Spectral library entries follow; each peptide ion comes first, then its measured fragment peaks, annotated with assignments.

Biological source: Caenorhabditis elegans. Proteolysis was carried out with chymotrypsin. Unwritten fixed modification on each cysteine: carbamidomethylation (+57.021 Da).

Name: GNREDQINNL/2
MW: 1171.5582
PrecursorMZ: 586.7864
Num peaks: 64
129.102 17
132.102 5 y1
136.076 7
166.087 6
183.113 5
184.072 6
187.108 6
197.129 5
200.140 6
211.108 5
212.067 10
212.092 12
222.124 4
228.135 8 y2-H2O
229.093 11 int(NN)
240.135 26
244.093 3 int(DQ)
246.145 12 y2
258.145 9
280.130 6
286.626 3 b5++
308.125 3
325.151 5
326.135 11
328.174 7 b3
329.150 7
343.162 14 y3-NH3
350.655 4 b6++
360.189 3 y3
403.198 6
421.209 14
429.223 3 a4
448.184 4
457.216 6 b4
500.259 4
554.233 5 b5-H2O
572.243 59 b5
589.270 12
639.315 3
640.306 6
665.267 3
672.307 10 a6
682.292 6 b6-H2O
700.302 100 b6
740.369 3
750.354 4
768.365 31
785.391 52 a7
795.376 3 b7-H2O
796.362 4 b7-NH3
813.386 31 b7
830.412 7
882.410 3
899.433 11 a8
910.404 4 b8-NH3
926.445 4
927.429 37 b8
946.427 3
970.472 4
1007.424 3
1013.477 3 a9
1024.447 10 b9-NH3
1041.471 9 b9
1042.457 42
Estimated probability: 0.99